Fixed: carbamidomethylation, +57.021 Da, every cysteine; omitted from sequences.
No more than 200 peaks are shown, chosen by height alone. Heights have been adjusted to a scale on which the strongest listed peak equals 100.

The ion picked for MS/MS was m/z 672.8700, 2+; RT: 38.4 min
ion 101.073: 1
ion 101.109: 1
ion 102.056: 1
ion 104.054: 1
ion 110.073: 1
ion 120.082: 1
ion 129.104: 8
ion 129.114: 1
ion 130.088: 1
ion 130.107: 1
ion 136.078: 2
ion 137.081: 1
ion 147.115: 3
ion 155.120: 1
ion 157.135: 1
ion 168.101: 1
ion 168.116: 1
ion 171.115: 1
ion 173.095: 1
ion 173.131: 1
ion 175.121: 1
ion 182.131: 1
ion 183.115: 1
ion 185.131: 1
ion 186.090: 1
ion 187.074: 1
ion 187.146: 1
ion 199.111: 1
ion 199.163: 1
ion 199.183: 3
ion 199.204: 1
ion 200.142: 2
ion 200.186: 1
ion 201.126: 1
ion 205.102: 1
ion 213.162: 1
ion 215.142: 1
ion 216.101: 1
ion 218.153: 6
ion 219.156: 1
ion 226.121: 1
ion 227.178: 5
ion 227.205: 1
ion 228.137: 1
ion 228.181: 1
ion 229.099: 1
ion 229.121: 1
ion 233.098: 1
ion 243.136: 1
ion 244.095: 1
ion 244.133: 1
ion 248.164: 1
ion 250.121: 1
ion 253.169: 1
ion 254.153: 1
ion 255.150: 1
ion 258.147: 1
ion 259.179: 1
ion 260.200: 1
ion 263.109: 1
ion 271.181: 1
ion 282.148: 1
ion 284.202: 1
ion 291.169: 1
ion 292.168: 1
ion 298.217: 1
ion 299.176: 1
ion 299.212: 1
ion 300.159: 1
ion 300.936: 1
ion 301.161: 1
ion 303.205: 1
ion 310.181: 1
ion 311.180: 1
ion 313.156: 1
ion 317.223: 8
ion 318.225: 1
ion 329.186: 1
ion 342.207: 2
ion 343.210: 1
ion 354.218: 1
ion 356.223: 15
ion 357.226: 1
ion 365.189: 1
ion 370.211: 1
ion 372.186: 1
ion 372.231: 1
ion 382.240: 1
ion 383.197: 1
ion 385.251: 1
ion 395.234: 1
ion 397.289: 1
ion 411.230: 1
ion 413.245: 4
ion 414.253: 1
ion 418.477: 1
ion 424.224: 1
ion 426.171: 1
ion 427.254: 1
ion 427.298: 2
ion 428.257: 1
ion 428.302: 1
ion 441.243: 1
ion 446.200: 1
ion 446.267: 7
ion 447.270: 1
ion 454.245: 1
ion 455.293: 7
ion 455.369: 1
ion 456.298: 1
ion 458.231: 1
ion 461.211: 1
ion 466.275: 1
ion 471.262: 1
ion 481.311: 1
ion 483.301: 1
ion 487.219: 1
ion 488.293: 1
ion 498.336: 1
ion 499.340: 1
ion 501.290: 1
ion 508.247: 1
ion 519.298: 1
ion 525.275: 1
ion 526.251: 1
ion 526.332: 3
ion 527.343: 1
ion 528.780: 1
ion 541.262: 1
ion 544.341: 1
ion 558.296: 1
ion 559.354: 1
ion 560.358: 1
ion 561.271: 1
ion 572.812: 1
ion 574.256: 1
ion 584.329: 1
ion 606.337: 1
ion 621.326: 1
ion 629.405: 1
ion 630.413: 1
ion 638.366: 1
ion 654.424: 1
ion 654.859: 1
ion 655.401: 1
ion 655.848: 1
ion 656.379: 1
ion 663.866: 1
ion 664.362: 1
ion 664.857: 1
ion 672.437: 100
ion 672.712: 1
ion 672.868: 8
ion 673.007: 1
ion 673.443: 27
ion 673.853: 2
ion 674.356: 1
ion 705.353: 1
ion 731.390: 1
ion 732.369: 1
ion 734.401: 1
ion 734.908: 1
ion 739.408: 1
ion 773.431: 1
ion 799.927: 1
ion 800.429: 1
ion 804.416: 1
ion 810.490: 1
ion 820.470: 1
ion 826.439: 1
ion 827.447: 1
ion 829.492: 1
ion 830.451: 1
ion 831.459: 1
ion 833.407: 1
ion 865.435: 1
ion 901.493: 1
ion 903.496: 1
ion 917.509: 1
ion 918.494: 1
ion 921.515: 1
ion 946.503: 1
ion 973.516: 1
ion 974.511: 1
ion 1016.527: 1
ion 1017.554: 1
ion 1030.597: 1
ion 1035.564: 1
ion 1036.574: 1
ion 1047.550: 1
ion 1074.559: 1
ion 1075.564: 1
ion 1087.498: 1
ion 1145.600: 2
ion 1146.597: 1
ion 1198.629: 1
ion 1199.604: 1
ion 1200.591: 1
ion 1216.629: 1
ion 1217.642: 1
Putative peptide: KAATFSTLTNYK
Posterior probability: 0.99
Close rivals: n/a
Theoretical neutral mass: 1343.7085 Da
Precursor error: +12.6 ppm
Backbone bonds with an ion: 11 of 11
Source protein: LCP family protein (RAK27_08150, A0AAW9K4K3)
Location: 224-235
Organism: Carnobacterium maltaromaticum
Precursor neutral mass: 1343.725 Da
Matched peaks: 101.109 is a1, 120.082 is imm(F), 129.104 is y1-H2O, 130.088 is y1-NH3, 130.107 is y1-H2O isotope, 136.078 is imm(Y), 137.081 is imm(Y) isotope, 147.115 is y1, 182.131 is b2-H2O, 183.115 is b2-NH3, 200.142 is b2, 253.169 is b3-H2O, 254.153 is b3-NH3, 271.181 is b3, 292.168 is y2-H2O, 310.181 is y2, 354.218 is b4-H2O, 370.211 is y6++, 372.231 is b4, 424.224 is y3, 501.290 is b5-H2O, 508.247 is y4-NH3, 519.298 is b5, 525.275 is y4, 528.780 is y9-H2O++, 606.337 is b6, 621.326 is y5-NH3, 638.366 is y5, 663.866 is precursor-H2O++, 664.362 is precursor-NH3++, 664.857 is precursor-NH3++ isotope, 672.868 is precursor++, 739.408 is y6, 820.470 is b8, 826.439 is y7, 827.447 is y7 isotope, 903.496 is b9-H2O, 921.515 is b9, 973.516 is y8, 974.511 is y8 isotope, 1017.554 is b10-H2O, 1035.564 is b10, 1036.574 is b10 isotope, 1074.559 is y9, 1075.564 is y9 isotope, 1145.600 is y10, 1146.597 is y10 isotope, 1198.629 is b11, 1199.604 is y11-NH3, 1216.629 is y11, 1217.642 is y11 isotope
Probable co-eluting peptide: EGLTITEQAEQK, charge 2, m/z 673.85; its peaks: 187.074 is b2, 300.159 is b3, 833.407 is y7, 946.503 is y8, 1047.550 is y9, 1200.591 is b11

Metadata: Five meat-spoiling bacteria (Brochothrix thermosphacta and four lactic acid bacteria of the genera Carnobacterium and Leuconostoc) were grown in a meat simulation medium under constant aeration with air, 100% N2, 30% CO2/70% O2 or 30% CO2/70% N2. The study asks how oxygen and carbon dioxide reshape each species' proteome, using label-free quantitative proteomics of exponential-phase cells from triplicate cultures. Digestion of the proteins employed trypsin. Data were collected with HCD fragmentation on Q Exactive HF-X.